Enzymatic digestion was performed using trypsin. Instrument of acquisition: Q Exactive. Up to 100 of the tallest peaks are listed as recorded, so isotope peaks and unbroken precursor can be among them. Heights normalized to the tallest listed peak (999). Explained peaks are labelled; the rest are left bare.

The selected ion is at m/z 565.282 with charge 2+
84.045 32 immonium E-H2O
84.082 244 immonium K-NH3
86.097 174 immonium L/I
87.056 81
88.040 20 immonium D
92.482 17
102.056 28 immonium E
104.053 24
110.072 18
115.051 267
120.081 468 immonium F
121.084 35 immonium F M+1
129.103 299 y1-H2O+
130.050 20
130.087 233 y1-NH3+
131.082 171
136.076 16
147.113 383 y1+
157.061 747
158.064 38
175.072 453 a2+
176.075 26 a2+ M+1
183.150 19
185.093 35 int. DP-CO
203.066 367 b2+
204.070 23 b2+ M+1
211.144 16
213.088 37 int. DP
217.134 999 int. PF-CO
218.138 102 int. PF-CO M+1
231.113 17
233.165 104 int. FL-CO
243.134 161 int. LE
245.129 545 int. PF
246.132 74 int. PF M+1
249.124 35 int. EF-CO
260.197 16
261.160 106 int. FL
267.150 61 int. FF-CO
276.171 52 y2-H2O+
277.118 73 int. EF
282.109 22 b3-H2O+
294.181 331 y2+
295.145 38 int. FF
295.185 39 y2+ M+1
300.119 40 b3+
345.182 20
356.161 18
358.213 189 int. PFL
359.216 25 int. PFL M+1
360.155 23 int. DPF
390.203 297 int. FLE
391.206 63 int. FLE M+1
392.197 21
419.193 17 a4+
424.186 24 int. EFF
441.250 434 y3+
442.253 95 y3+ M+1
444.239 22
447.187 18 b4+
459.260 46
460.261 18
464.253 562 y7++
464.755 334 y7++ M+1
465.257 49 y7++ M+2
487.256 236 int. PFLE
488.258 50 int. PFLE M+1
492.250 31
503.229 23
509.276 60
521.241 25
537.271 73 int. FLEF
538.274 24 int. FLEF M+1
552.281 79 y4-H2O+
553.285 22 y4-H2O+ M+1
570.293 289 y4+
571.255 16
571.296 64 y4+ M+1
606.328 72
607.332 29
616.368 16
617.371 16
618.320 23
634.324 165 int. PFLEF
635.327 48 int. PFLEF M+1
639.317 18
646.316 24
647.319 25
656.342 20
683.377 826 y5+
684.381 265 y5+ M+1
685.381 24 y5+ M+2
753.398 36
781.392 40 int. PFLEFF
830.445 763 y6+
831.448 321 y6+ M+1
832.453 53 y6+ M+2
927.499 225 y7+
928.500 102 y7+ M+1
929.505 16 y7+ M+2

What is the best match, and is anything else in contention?
SDPFLEFFK 0.99

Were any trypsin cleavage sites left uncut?
None.

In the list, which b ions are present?
b2, b3 and b4.